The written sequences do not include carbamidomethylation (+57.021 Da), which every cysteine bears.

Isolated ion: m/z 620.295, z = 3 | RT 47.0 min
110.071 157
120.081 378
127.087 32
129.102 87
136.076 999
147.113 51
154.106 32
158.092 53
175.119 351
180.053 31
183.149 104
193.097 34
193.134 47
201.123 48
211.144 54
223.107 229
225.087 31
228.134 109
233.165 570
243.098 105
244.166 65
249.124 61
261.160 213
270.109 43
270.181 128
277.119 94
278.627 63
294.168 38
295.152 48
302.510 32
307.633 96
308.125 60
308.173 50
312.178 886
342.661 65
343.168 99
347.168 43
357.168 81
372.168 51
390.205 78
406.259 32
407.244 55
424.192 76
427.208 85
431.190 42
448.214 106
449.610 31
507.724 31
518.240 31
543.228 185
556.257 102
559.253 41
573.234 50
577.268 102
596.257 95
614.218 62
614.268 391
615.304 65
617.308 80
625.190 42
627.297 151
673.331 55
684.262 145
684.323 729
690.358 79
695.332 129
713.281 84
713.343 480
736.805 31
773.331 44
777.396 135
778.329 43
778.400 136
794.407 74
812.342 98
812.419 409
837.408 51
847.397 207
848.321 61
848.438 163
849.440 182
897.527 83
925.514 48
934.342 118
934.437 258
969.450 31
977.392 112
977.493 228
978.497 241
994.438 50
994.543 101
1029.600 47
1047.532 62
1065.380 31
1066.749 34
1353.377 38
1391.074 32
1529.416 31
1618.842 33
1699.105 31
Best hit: [Acetyl]-EAYHAVVLSYGAEDHR
Certainty: very high
Competing matches: nothing close
Calculated mass: 1857.8646 Da
Share of listed intensity explained: 46%
Bond coverage: 11 of 15
Protein's organism: Homo sapiens
Measured neutral mass: 1857.863 Da
Order not shown by the fragments: E1-A2, Y3-H4, V7-S9
Fragment matches: 175.119 (y1 +R) | 312.178 (y2 +H) | 427.208 (y3 +D) | 556.257 (y4 +E) | 278.627 (y4²⁺) | 627.297 (y5 +A) | 684.323 (y6 +G) | 342.661 (y6²⁺) | 424.192 (y7²⁺ +Y) | 243.098 (b2 +[Acetyl]-EA) | 543.228 (b4 +YH) | 614.268 (b5 +A) | 307.633 (b5²⁺) | 713.343 (b6 +V) | 357.168 (b6²⁺) | 158.092 (y1-NH3) | 294.168 (y2-H2O) | 295.152 (y2-NH3) | 270.109 (y4-NH3²⁺) | 225.087 (b2-H2O) | 596.257 (b5-H2O) | 695.332 (b6-H2O) | 270.181 (int AVV) | 308.125 (int SYG) | 308.173 (int HAV) | 372.168 (int AYH) | 407.244 (int HAVV) | 110.071 (Imm-H) | 136.076 (Imm-Y)

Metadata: Species sampled: Homo sapiens. Conditions of this sample: clinical group: histologically normal; time: adult; material: adrenal gland; extract: SDS-PAGE gel protein fractionation; method: gel fractionation, LTQ Orbitrap Elite; fraction: 14. Protease for the digest: trypsin. The peptide ions were fragmented by HCD.